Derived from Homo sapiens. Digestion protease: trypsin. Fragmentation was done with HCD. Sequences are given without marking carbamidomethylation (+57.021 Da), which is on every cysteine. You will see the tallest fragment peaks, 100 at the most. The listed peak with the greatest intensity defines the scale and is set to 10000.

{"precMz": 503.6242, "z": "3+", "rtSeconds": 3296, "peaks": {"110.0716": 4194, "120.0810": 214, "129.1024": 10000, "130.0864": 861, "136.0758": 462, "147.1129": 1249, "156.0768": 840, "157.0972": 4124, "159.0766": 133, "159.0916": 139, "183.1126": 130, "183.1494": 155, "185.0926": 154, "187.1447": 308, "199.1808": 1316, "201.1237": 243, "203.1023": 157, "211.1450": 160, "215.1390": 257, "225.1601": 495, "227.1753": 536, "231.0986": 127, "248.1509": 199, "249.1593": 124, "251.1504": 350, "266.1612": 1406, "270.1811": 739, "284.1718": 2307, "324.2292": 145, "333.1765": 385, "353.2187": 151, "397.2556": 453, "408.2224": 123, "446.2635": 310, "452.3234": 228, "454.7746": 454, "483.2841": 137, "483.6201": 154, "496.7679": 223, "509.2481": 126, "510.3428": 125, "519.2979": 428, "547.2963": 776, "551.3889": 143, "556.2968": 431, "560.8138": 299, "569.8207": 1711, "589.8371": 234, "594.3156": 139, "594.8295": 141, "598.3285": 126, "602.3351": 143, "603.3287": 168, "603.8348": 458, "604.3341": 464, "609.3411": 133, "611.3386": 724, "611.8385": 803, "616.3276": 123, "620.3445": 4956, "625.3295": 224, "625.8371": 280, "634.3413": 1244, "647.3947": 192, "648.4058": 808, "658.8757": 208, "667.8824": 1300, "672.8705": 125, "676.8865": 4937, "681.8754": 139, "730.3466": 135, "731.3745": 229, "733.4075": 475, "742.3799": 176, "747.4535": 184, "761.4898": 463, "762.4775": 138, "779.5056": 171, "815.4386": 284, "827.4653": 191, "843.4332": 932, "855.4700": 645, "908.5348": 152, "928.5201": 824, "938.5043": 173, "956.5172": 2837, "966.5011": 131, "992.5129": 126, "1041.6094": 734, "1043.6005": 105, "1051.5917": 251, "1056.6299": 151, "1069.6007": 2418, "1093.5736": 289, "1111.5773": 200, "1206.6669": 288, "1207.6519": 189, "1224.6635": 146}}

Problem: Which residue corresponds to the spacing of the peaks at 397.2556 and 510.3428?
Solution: A difference of 113.0872 is observed; it matches leucine or isoleucine (L/I), residue mass 113.0841.

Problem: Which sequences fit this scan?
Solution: {"[Carbamyl]-ILTTEGRNALIHK": "confident, 99%"}

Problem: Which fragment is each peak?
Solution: 147.1129 is y1 +K | 284.1718 is y2 +H | 397.2556 is y3 +I | 510.3428 is y4 +L | 908.5348 is y8 | 454.7746 is y8++ | 519.2979 is y9++ +E | 569.8207 is y10++ +T | 620.3445 is y11++ +T | 676.8865 is y12++ +L | 157.0972 is b1 +[Carbamyl]-I | 270.1811 is b2 +L | 681.8754 is b12++ | 130.0864 is y1-NH3 | 266.1612 is y2-H2O | 446.2635 is y8-NH3++ | 560.8138 is y10-H2O++ | 611.3386 is y11-H2O++ | 667.8824 is y12-H2O++ | 353.2187 is b3-H2O | 672.8705 is b12-H2O++ | 129.1024 is a1 | 185.0926 is internal TT-H2O | 187.1447 is internal LT-CO | 199.1808 is internal LI-CO | 203.1023 is internal TT | 215.1390 is internal LT | 227.1753 is internal LI | 231.0986 is internal TE | 251.1504 is internal IH | 110.0716 is H immonium | 611.8385 is y11-H2O++ iso1